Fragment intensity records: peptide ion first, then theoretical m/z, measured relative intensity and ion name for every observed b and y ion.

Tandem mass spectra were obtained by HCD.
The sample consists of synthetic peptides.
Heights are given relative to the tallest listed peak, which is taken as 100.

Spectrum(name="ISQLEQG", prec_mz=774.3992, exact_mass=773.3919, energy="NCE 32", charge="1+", mz_array=[201.123,204.098,329.182,333.140,442.266,446.225,571.309,574.283,661.315,699.367], intensity_array=[7,30,100,10,31,8,17,4,2,5], ann=["b2","y2","b3","y3","b4","y4","b5","y5","y6","b6"])

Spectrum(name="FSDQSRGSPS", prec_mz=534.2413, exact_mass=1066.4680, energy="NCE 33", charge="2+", mz_array=[203.103,235.108,433.194,503.257,590.289,718.348,833.375,865.380,920.407], intensity_array=[72,25,8,6,33,44,89,68,100], ann=["y2","b2","b8^2","y5","y6","y7","y8","b8","y9"])

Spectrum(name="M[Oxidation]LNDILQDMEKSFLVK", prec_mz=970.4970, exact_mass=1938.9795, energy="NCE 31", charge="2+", mz_array=[147.113,246.181,261.127,359.265,375.170,490.197,593.366,603.281,721.461,783.416,981.544,1096.571,1224.629,1337.713], intensity_array=[17,21,45,13,17,100,12,21,15,12,37,63,56,86], ann=["y1","y2","b2","y3","b3","b4","y5","b5","y6","y13^2","y8","y9","y10","y11"])

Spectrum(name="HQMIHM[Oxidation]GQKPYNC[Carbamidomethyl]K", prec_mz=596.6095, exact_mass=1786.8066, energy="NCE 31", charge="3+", mz_array=[147.113,266.125,307.143,324.158,397.675,405.202,426.186,510.249,554.263,571.260,639.790,647.308,681.302,761.852,809.397,825.881,994.477], intensity_array=[32,42,36,38,14,15,13,29,27,21,31,16,100,51,28,32,14], ann=["y1","b2","y2","b5^2","b6^2","y6^2","b7^2","b4","b9^2","y9^2","y10^2","b5","y5","y12^2","y6","y13^2","y8"])

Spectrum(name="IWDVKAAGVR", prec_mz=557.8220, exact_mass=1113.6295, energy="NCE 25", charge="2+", mz_array=[175.119,300.171,331.209,350.727,402.246,408.240,415.198,473.283,501.280,514.266,601.378,642.361,700.446,713.398,784.435,815.473,841.457,940.525,1001.553], intensity_array=[11,37,7,10,12,38,43,35,92,18,52,3,32,5,4,100,2,2,9], ann=["y1","b2","y3","y7^2","y4","y8^2","b3","y5","y9^2","b4","y6","b5","y7","b6","b7","y8","b8","b9","y9"])

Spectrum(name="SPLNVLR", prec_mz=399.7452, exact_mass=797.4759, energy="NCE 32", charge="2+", mz_array=[175.119,185.092,288.203,298.176,356.229,387.271,412.219,501.314,614.398,624.372,711.451], intensity_array=[27,29,12,5,31,18,2,100,89,2,7], ann=["y1","b2","y2","b3","y6^2","y3","b4","y4","y5","b6","y6"])

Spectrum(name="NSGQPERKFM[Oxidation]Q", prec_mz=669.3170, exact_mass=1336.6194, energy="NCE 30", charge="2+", mz_array=[147.076,202.082,259.104,294.112,387.162,476.239,522.765,568.779,569.275,596.282,612.296,725.376,897.454,951.472,1044.522,1136.552], intensity_array=[38,46,16,18,31,20,8,26,5,20,25,8,15,100,13,8], ann=["y1","b2","b3","y2","b4","y7^2","b9^2","y9^2","y4","b10^2","y10^2","y5","b8","y7","b9","y9"])

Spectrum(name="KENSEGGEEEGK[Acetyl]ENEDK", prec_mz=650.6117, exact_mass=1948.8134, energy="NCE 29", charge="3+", mz_array=[147.113,258.145,262.140,372.188,391.182,402.690,431.201,480.699,505.225,560.244,588.262,634.268,645.284,702.305,804.373,831.348,861.395,960.391,990.437,1089.433,1119.480,1146.455], intensity_array=[19,3,20,3,5,5,17,6,39,3,13,73,12,27,15,56,100,44,45,13,12,4], ann=["y1","b2","y2","b3","y3","y6^2","y7^2","b9^2","y4","y9^2","b5","y5","b6","b7","y6","b8","y7","b9","y8","b10","y9","b11"])

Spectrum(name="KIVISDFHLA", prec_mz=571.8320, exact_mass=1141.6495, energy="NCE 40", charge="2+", mz_array=[203.139,242.186,340.198,341.255,454.339,470.766,487.266,602.293,656.398,689.325,802.409,803.466,901.478,940.525], intensity_array=[21,29,100,25,4,8,21,4,12,21,12,25,21,4], ann=["y2","b2","y3","b3","b4","b8^2","y4","y5","b6","y6","y7","b7","y8","b8"])

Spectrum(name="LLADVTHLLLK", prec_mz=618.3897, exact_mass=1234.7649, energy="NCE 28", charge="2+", mz_array=[147.113,227.175,260.197,298.213,373.281,412.274,413.239,469.787,486.365,505.306,512.308,561.848,613.356,623.424,724.472,750.414,823.540,863.499,938.567,976.583,1009.604,1089.667,1122.688], intensity_array=[10,46,10,8,5,3,9,7,6,66,3,42,1,9,25,9,15,14,29,13,100,9,6], ann=["y1","b2","y2","b3","y3","y7^2","b4","y8^2","y4","y9^2","b5","y10^2","b6","y5","y6","b7","y7","b8","y8","b9","y9","b10","y10"])

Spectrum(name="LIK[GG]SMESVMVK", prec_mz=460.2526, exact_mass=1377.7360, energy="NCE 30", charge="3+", mz_array=[147.113,227.175,246.181,278.676,377.222,469.313,476.290,556.345,563.322,576.791,633.333,687.386,692.365,823.405,903.460,910.437], intensity_array=[60,49,46,3,77,7,29,8,100,42,17,13,93,23,5,41], ann=["y1","b2","y2","b4^2","y3","b3","y4","b4","y5","y9^2","y10^2","b5","y6","y7","b7","y8"])